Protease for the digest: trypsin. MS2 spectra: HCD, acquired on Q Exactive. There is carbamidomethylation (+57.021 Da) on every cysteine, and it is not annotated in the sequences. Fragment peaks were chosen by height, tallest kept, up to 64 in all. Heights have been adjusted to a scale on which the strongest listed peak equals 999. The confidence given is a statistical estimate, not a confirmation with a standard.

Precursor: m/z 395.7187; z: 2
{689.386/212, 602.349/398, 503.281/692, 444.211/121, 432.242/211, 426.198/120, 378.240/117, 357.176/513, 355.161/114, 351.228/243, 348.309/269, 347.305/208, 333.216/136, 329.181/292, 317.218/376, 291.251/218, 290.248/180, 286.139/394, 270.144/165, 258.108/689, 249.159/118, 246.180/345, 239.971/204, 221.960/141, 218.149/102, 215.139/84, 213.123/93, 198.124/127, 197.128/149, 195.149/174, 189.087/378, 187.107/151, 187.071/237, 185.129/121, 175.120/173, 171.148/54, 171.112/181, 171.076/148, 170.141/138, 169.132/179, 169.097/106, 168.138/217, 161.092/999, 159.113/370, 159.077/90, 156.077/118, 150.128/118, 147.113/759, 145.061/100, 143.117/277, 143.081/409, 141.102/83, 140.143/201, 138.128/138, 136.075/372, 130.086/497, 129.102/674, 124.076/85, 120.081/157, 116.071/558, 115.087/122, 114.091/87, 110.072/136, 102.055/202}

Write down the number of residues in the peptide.
8 residues.

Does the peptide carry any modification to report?
No modification to report.

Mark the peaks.
129.102 y1-18, 130.086 y1-17, 147.113 y1, 161.092 a2, 171.076 b2-18, 189.087 b2, 246.180 y2, 258.108 internal-ADA, 270.144 b3-18, 286.139 internal-VAD, 317.218 y3, 357.176 internal-VADA, 432.242 y4, 503.281 y5, 602.349 y6, 689.386 y7

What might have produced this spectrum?
TSVADAVK
Match confidence: 0.99

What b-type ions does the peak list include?
b2.

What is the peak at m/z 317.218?
The peak at m/z 317.218 comes from y3, that is, the last 3 residues (AVK), charge 1+.

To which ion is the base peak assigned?
m/z 161.092 is identified as a2, representing the first 2 residues (TS), charge 1+, minus CO.